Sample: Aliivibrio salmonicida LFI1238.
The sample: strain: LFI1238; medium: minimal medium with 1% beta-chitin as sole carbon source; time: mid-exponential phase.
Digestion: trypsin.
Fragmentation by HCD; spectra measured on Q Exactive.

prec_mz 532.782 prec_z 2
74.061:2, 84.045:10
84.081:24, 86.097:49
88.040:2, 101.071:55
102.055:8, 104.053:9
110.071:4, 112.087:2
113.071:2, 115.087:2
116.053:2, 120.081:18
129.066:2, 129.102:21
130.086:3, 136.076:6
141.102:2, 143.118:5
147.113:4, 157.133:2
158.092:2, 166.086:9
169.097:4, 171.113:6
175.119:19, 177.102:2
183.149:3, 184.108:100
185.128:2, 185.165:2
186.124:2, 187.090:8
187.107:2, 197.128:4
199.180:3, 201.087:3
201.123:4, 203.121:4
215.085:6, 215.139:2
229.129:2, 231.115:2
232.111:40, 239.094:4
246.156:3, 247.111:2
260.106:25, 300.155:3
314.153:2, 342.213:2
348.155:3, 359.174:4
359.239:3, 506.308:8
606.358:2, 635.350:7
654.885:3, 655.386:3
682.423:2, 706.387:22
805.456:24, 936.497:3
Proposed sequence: (cam)-AMVAEFLAR
How sure: 90%
Alternative assignments: none close
Modifications: carbamidomethylation on the N-terminus | Chemical formula: C47H77N13O13S | Theoretical neutral mass: 1063.5485 Da | Explained intensity: 59% | Cleavages seen: 8 of 8 | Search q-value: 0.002 | Protein's organism: Aliivibrio salmonicida | Residues the ladder does not order: none
Annotated peaks: 84.05 is immonium E-H2O | 86.10 is immonium L/I | 101.07 is a1+ | 102.06 is immonium E | 104.05 is immonium M | 112.09 is immonium R-NH3 | 120.08 is immonium F | 129.07 is b1+ | 143.12 is int VA-CO | 157.13 is int LA-CO | 158.09 is y1-NH3+ | 171.11 is int VA | 175.12 is y1+ | 185.13 is int LA | 201.09 is int AE | 203.12 is int MV-CO | 229.13 is y2-NH3+ | 231.12 is int MV | 232.11 is a2+ | 246.16 is y2+ | 260.11 is b2+ | 300.16 is int VAE | 342.21 is y3-NH3+ | 348.16 is int AEF | 359.17 is b3+ | 359.24 is y3+ | 506.31 is y4+ | 635.35 is y5+ | 706.39 is y6+ | 805.46 is y7+ | 936.50 is y8+